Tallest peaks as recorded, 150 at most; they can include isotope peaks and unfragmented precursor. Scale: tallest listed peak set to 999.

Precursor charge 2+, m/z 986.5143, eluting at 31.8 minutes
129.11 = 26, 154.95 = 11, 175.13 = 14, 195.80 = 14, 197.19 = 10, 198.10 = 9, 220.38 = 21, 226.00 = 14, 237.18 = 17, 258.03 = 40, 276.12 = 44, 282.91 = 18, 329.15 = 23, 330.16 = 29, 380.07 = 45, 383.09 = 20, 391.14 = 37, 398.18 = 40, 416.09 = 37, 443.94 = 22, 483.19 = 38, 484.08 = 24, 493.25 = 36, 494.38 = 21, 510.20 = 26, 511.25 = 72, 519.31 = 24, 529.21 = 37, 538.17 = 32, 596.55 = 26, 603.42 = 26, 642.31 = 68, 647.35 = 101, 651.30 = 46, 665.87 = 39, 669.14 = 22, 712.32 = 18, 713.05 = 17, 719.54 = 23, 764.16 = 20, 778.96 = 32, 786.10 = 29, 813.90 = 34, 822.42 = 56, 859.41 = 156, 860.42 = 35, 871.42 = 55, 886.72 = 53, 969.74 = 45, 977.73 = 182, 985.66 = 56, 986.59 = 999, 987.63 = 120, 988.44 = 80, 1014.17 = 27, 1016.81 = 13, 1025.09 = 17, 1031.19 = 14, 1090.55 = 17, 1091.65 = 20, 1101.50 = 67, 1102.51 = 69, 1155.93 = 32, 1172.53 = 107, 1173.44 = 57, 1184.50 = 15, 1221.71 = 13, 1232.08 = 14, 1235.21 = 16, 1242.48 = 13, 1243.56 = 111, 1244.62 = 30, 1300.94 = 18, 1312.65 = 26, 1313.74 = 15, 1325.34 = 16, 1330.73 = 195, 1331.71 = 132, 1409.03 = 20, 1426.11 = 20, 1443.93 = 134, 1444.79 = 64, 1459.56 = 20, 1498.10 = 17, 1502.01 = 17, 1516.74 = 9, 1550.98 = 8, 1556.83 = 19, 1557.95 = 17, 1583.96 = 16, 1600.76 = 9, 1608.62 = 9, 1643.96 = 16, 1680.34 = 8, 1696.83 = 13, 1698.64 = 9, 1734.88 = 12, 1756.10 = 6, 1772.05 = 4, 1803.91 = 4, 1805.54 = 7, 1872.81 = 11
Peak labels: y2 at 276.12 | y3 at 391.14 | y4 at 519.31 | y5 at 647.35 | y7 at 859.41 | y9 at 1101.50 | y10 at 1172.53 | y11 at 1243.56 | y12 at 1330.73 | y12^2 at 665.87 | y13 at 1443.93 | y14 at 1556.83 | y14^2 at 778.96 | y15 at 1643.96 | y15^2 at 822.42 | y16 at 1772.05 | y16^2 at 886.72 | b3 at 329.15 | b4 at 416.09 | b5 at 529.21 | b6 at 642.31 | b9 at 871.42 | b16 at 1696.83 | y1-18 at 129.11 | y2-18 at 258.03 | y12-18 at 1312.65 | b4-18 at 398.18 | b5-18 at 511.25 | b7-17 at 712.32 | parent-18^2 at 977.73 | y7 M+1 at 860.42 | y10 M+1 at 1173.44 | y11 M+1 at 1244.62 | y12-18 M+1 at 1313.74 | y12 M+1 at 1331.71 | y13 M+1 at 1444.79 | y14 M+1 at 1557.95
Best candidate: EAQSLISAAIEPDKKDEK
Match probability: 0.99
Also possible: none
Elemental formula: C84H142N22O32; Monoisotopic mass: 1971.0161 Da; Explained intensity: 47%; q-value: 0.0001; Measured neutral mass: 1971.014 Da; Residues the ladder does not order: E1-A2, I10-E11, P12-D13, E17-K18

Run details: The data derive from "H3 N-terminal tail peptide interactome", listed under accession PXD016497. Derived from Xenopus laevis. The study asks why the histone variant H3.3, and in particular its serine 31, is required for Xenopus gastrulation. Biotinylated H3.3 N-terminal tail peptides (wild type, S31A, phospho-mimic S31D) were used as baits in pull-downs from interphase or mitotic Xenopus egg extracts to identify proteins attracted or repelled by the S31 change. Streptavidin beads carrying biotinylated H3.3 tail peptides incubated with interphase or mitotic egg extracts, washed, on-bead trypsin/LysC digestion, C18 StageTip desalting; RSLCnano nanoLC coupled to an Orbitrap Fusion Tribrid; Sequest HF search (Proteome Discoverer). Conditions of this sample: material: egg extract; extract: biotinylated H3.3 N-terminal tail peptide pull-down, streptavidin beads. Digestion: trypsin. For these spectra the fragmentation method was HCD. The fragment scans are low resolution (about ±0.5 m/z).